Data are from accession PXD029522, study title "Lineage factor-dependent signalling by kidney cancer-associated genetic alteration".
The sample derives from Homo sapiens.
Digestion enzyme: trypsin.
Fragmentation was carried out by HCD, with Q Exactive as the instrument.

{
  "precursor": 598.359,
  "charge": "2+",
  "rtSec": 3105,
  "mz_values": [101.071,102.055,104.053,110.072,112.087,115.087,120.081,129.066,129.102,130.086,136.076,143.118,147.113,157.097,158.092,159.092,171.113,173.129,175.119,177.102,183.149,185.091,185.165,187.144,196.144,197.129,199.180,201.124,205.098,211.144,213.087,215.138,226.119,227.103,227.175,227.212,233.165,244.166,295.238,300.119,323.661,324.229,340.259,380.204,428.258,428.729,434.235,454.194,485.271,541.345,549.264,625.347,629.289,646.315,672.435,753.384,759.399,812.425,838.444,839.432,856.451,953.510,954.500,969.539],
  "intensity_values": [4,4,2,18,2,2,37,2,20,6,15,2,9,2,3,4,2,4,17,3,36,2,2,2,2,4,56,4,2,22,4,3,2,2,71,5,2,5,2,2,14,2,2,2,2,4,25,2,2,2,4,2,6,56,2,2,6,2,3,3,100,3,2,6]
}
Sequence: LLIPLPDSTAR
Confidence in the match: 99%
Modified residues: none | Calculated mass: 1194.6972 Da | Explained intensity: 70%
Interpreted peaks: y8 = 856.45, b2 = 227.18, y6 = 646.32, a2 = 199.18, internal IP-CO = 183.15, y4 = 434.24, internal IP = 211.14, y1 = 175.12, y6^2 = 323.66, y7 = 759.40, y9 = 969.54, y6-NH3 = 629.29, y8^2 = 428.73, y5 = 549.26, internal PD = 213.09, y8-NH3 = 839.43, y1-NH3 = 158.09, y8-H2O = 838.44, b3 = 340.26, internal LIP = 324.23, internal PD-CO = 185.09, imm R-NH3 = 112.09, internal PDS = 300.12, y9^2 = 485.27, y7^2 = 380.20